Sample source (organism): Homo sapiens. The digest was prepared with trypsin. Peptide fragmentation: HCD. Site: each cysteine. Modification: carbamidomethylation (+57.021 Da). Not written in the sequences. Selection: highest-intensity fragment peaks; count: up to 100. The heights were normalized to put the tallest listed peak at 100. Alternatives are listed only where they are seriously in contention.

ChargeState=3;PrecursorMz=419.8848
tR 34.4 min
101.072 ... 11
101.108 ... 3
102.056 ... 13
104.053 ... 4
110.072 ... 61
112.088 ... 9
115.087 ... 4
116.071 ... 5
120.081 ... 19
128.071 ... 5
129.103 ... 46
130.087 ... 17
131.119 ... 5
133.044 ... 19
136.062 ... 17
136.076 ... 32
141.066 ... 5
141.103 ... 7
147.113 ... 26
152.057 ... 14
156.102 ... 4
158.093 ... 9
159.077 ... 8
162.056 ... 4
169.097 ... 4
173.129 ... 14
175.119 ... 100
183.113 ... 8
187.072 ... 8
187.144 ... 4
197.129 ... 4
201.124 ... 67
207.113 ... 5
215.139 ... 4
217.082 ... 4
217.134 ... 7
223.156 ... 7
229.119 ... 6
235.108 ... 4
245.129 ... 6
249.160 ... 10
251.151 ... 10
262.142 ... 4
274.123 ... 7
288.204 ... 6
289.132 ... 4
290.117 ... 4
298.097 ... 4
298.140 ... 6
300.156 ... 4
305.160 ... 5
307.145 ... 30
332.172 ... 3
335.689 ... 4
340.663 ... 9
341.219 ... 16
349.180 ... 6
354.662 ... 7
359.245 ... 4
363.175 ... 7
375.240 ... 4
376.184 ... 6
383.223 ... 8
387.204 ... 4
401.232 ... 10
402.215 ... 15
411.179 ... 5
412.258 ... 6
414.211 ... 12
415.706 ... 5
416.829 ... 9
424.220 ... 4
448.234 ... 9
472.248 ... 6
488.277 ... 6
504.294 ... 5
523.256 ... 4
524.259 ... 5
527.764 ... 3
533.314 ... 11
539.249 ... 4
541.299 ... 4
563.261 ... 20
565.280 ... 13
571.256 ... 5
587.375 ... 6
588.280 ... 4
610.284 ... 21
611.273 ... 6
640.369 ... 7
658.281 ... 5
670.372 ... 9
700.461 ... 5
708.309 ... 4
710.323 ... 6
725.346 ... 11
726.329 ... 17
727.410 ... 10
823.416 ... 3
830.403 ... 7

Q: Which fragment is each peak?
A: 147.113 y(1) | 307.145 y(2) | 533.314 y(4) | 670.372 y(5) | 335.689 y(5)++ | 830.403 y(6) | 415.706 y(6)++ | 472.248 y(7)++ | 565.280 y(9)++ | 588.280 b(5) | 725.346 b(6) | 363.175 b(6)++ | 129.103 y(1)-H2O | 130.087 y(1)-NH3 | 289.132 y(2)-H2O | 290.117 y(2)-NH3 | 402.215 y(3)-H2O | 527.764 y(8)-H2O++ | 169.097 b(2)-NH3 | 298.140 b(3)-NH3 | 571.256 b(5)-NH3 | 708.309 b(6)-NH3 | 354.662 b(6)-NH3++ | 101.108 a(1) | 414.211 prec-NH3+++ | 300.156 int. GEI | 411.179 int. ICH | 102.056 imm(E) | 110.072 imm(H) | 133.044 imm(C(cam))

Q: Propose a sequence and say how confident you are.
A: KGEICHLLCK
Probability correct: 0.99
Alternatives: nothing close

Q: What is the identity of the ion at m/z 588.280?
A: The identity of the m/z 588.280 peak is b(5): the first 5 residues (KGEIC), charge 1+.